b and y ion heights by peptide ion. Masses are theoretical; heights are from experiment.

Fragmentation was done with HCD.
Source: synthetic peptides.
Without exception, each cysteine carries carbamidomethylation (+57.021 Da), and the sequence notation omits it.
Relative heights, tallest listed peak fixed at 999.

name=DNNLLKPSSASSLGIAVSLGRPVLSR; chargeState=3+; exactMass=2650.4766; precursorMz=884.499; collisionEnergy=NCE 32
peak(175.119, 20) = y1
peak(230.077, 90) = b2
peak(344.120, 170) = b3
peak(457.204, 170) = b4
peak(570.288, 40) = b5
peak(571.356, 20) = y5
peak(806.481, 10) = y16++
peak(841.999, 20) = y17++
peak(885.515, 20) = y18++
peak(929.031, 40) = y19++
peak(977.558, 999) = y20++
peak(1041.605, 240) = y21++
peak(1098.147, 120) = y22++
peak(1154.700, 10) = y11
$$$$

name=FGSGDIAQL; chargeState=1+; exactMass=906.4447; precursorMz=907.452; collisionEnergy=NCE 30
peak(132.102, 80) = y1
peak(205.097, 110) = b2
peak(260.160, 250) = y2
peak(292.129, 160) = b3
peak(331.198, 100) = y3
peak(464.178, 999) = b5
peak(577.262, 420) = b6
peak(648.299, 360) = b7
peak(776.357, 290) = b8
$$$$

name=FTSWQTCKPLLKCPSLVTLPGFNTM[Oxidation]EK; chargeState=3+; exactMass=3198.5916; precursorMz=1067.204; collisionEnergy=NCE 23
peak(825.910, 333) = b13++
peak(939.424, 999) = y8
peak(1024.029, 333) = b17++
peak(1052.508, 333) = y9
peak(1131.095, 500) = b19++
peak(1153.556, 333) = y10
peak(1252.624, 166) = y11
$$$$

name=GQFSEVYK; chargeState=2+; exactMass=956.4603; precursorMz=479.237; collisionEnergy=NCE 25
peak(147.113, 60) = y1
peak(186.087, 509) = b2
peak(310.176, 120) = y2
peak(333.156, 40) = b3
peak(386.697, 30) = y6++
peak(409.245, 60) = y3
peak(538.287, 50) = y4
peak(625.319, 290) = y5
peak(772.388, 999) = y6
$$$$

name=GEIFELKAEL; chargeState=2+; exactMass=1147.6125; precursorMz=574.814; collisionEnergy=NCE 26
peak(132.102, 190) = y1
peak(187.071, 350) = b2
peak(300.155, 340) = b3
peak(332.182, 10) = y3
peak(425.239, 60) = y7++
peak(447.224, 50) = b4
peak(460.277, 200) = y4
peak(481.781, 160) = y8++
peak(509.266, 20) = b9++
peak(573.361, 310) = y5
peak(576.266, 70) = b5
peak(689.350, 60) = b6
peak(702.403, 559) = y6
peak(817.445, 20) = b7
peak(849.472, 999) = y7
peak(888.483, 100) = b8
peak(962.556, 180) = y8
peak(1017.525, 270) = b9
$$$$

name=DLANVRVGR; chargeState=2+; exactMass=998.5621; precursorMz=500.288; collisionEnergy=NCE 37
peak(175.119, 200) = y1
peak(229.118, 350) = b2
peak(232.140, 70) = y2
peak(244.159, 10) = y4++
peak(293.693, 50) = y5++
peak(300.155, 80) = b3
peak(331.209, 140) = y3
peak(350.714, 50) = y6++
peak(386.233, 130) = y7++
peak(414.198, 40) = b4
peak(442.775, 999) = y8++
peak(487.310, 20) = y4
peak(513.267, 10) = b5
peak(586.378, 20) = y5
peak(669.368, 40) = b6
peak(700.421, 30) = y6
peak(771.458, 40) = y7
peak(825.458, 30) = b8
$$$$

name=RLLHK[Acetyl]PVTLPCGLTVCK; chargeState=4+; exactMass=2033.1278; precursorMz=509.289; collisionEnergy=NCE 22
peak(147.113, 20) = y1
peak(254.133, 40) = y4++
peak(307.143, 60) = y2
peak(310.675, 50) = y5++
peak(329.875, 40) = b8+++
peak(339.186, 20) = y6++
peak(345.724, 10) = b5++
peak(367.569, 10) = b9+++
peak(399.920, 60) = b10+++
peak(406.212, 90) = y3
peak(443.785, 40) = b7++
peak(453.264, 50) = b11+++
peak(467.728, 749) = y8++
peak(494.309, 320) = b8++
peak(507.260, 420) = y4
peak(509.966, 60) = b13+++
peak(543.648, 50) = b14+++
peak(550.851, 999) = b9++
peak(599.377, 50) = b10++
peak(620.344, 90) = y5
peak(677.365, 490) = y6
peak(679.392, 120) = b11++
peak(690.441, 60) = b5
peak(707.903, 519) = b12++
peak(764.445, 60) = b13++
peak(837.396, 100) = y7
peak(934.448, 100) = y8
peak(1100.694, 20) = b9
$$$$

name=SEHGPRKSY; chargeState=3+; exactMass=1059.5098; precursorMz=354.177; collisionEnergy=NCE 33
peak(182.081, 240) = y1
peak(217.082, 110) = b2
peak(269.113, 90) = y2
peak(354.141, 110) = b3
peak(354.195, 170) = y6++
peak(396.709, 160) = b7++
peak(397.208, 120) = y3
peak(422.725, 629) = y7++
peak(440.225, 60) = b8++
peak(553.309, 50) = y4
peak(650.362, 340) = y5
peak(707.383, 999) = y6
$$$$

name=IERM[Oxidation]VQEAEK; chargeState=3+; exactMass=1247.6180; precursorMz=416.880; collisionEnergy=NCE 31
peak(147.113, 689) = y1
peak(200.121, 30) = b3++
peak(243.134, 100) = b2
peak(273.639, 100) = b4++
peak(276.155, 180) = y2
peak(347.193, 260) = y3
peak(399.235, 70) = b3
peak(476.235, 350) = y4
peak(503.753, 330) = y8++
peak(568.274, 999) = y9++
peak(604.294, 80) = y5
peak(645.339, 140) = b5
peak(773.397, 30) = b6
$$$$

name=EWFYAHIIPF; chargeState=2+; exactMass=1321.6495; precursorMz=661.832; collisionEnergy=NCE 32
peak(263.139, 37) = y2
peak(316.129, 579) = b2
peak(376.223, 999) = y3
peak(463.198, 111) = b3
peak(474.224, 37) = b7++
peak(489.307, 247) = y4
peak(626.261, 25) = b4
peak(626.366, 111) = y5
peak(697.403, 123) = y6
peak(834.357, 419) = b6
peak(860.466, 197) = y7
peak(947.441, 308) = b7
peak(1007.535, 185) = y8
$$$$

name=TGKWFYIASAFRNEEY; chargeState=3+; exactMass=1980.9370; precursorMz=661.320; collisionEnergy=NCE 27
peak(159.076, 90) = b2
peak(182.081, 999) = y1
peak(287.171, 110) = b3
peak(311.124, 40) = y2
peak(392.195, 140) = b6++
peak(448.737, 160) = b7++
peak(464.712, 20) = y7++
peak(473.251, 120) = b4
peak(484.255, 100) = b8++
peak(508.228, 40) = y8++
peak(527.771, 40) = b9++
peak(543.746, 30) = y9++
peak(620.319, 170) = b5
peak(710.310, 140) = y5
peak(714.875, 70) = b12++
peak(771.896, 40) = b13++
peak(783.382, 639) = b6
peak(836.418, 210) = b14++
peak(857.379, 470) = y6
peak(896.466, 310) = b7
peak(900.939, 509) = b15++
peak(928.416, 240) = y7
peak(967.504, 100) = b8
peak(1015.448, 480) = y8
peak(1086.485, 350) = y9
peak(1199.569, 40) = y10
$$$$

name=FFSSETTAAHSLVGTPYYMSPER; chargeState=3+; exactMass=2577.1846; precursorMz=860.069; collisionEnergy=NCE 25
peak(295.144, 280) = b2
peak(382.176, 70) = b3
peak(401.214, 50) = y3
peak(488.246, 120) = y4
peak(521.737, 480) = y8++
peak(598.251, 50) = b5
peak(619.287, 80) = y5
peak(782.350, 190) = y6
peak(818.893, 50) = y14++
peak(854.412, 200) = y15++
peak(945.413, 40) = y7
peak(990.978, 100) = y18++
peak(1042.466, 649) = y8
peak(1055.499, 70) = y19++
peak(1079.479, 70) = b10
peak(1099.015, 170) = y20++
peak(1142.531, 999) = y21++
peak(1143.514, 509) = y9
peak(1200.535, 290) = y10
peak(1216.065, 80) = y22++
peak(1279.595, 40) = b12
peak(1299.604, 70) = y11
peak(1378.664, 60) = b13
peak(1412.688, 60) = y12
peak(1435.685, 50) = b14
peak(1499.720, 80) = y13
peak(1536.733, 120) = b15
$$$$

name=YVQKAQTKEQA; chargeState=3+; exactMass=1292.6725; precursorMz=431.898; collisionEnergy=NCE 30
peak(218.114, 333) = y2
peak(263.139, 466) = b2
peak(347.156, 67) = y3
peak(391.198, 67) = b3
peak(452.248, 799) = y8++
peak(475.251, 266) = y4
peak(516.278, 799) = y9++
peak(565.812, 999) = y10++
peak(576.299, 533) = y5
peak(704.357, 333) = y6
peak(775.394, 866) = y7
peak(903.489, 400) = y8
$$$$

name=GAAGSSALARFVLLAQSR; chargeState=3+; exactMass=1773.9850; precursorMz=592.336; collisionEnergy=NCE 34
peak(129.066, 260) = b2
peak(175.119, 90) = y1
peak(200.103, 100) = b3
peak(257.124, 30) = b4
peak(262.151, 30) = y2
peak(344.156, 20) = b5
peak(390.210, 50) = y3
peak(461.247, 160) = y4
peak(495.262, 10) = b11++
peak(545.330, 30) = y9++
peak(574.331, 150) = y5
peak(580.849, 120) = y10++
peak(637.391, 160) = y11++
peak(657.880, 30) = b14++
peak(672.909, 220) = y12++
peak(687.415, 170) = y6
peak(716.425, 440) = y13++
peak(759.941, 370) = y14++
peak(786.483, 30) = y7
peak(788.452, 999) = y15++
peak(823.970, 669) = y16++
peak(842.448, 10) = b10
peak(933.552, 50) = y8
peak(989.516, 20) = b11
peak(1088.585, 20) = b12
peak(1201.669, 10) = b13
$$$$